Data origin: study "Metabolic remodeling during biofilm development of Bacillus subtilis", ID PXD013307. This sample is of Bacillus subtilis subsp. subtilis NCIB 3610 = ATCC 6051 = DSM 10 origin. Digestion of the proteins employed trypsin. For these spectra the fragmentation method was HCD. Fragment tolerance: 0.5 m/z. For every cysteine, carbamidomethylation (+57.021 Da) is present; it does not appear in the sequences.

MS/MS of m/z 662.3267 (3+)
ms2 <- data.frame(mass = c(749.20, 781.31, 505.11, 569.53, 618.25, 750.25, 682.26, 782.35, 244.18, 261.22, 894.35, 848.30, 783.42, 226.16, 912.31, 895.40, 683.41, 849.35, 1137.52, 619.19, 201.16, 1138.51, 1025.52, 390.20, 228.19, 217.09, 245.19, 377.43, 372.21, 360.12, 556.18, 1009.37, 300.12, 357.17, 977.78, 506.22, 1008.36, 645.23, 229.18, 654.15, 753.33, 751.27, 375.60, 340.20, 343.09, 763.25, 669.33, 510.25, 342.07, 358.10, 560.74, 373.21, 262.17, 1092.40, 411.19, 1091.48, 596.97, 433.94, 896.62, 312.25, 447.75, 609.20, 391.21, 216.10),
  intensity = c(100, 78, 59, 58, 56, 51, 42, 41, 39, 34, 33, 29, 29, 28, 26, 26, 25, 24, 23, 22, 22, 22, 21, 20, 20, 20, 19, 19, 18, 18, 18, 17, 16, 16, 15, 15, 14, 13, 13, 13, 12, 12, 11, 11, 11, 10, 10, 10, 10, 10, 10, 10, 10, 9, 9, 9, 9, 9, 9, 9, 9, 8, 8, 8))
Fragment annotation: 261.22 = y(2), 390.20 = y(3), 505.11 = y(4), 618.25 = y(5), 749.20 = y(6), 848.30 = y(7), 1091.48 = y(9), 682.26 = b(7), 781.31 = b(8), 894.35 = b(9), 447.75 = b(9) 2+, 1008.36 = b(10), 1137.52 = b(11), 569.53 = b(11) 2+, 372.21 = y(3)-H2O, 763.25 = b(8)-H2O, 506.22 = y(4) 13C, 619.19 = y(5) 13C, 750.25 = y(6) 13C, 782.35 = b(8) 13C
Candidates, best first:
* ATGSHDLVLNEVMLDENK (99%)
Modifications: none | Precursor error: +0.6 ppm | Matched intensity: 51% | Bonds covered: 10 of 17 | Protein's organism: Bacillus subtilis | Observed mass: 1983.958 Da | Order taken from the database: A1-L7, N17-K18